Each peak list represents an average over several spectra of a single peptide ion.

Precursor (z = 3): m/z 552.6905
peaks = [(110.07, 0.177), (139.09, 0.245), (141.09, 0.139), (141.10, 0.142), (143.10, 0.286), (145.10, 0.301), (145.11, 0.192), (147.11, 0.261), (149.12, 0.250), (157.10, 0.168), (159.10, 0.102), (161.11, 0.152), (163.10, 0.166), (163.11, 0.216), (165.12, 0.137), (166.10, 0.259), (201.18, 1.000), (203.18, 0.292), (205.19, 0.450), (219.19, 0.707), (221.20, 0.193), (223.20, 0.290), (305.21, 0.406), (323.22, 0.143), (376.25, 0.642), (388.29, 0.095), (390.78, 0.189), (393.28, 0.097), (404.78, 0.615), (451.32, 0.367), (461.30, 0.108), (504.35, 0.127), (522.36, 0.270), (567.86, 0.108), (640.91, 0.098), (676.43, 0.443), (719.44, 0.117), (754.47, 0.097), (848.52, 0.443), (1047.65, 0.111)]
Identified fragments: y1 +K[+304.2054] = 451.32, y2 +A = 522.36, y5 +PTQ = 848.52, y6++ +K[+304.2054] = 640.91, b1 +[+304.2054]-A = 376.25, b2++ +K[+304.2054] = 404.78, b5++ +PTQ = 567.86, y2-H2O = 504.35, cleaved tag = 305.21
Shortlist:
1. [+304.2054]-AK[+304.2054]PTQAK[+304.2054] [firm]
Modifications: an iTRAQ 8-plex tag on the N-terminus, an iTRAQ 8-plex tag on K2 and an iTRAQ 8-plex tag on K7; Monoisotopic mass: 1655.0498 Da; Backbone bonds with an ion: 4 of 6; Organism: Escherichia coli; Order taken from the database: P3-Q5

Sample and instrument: The sample comes from Escherichia coli. Fragmentation method: HCD.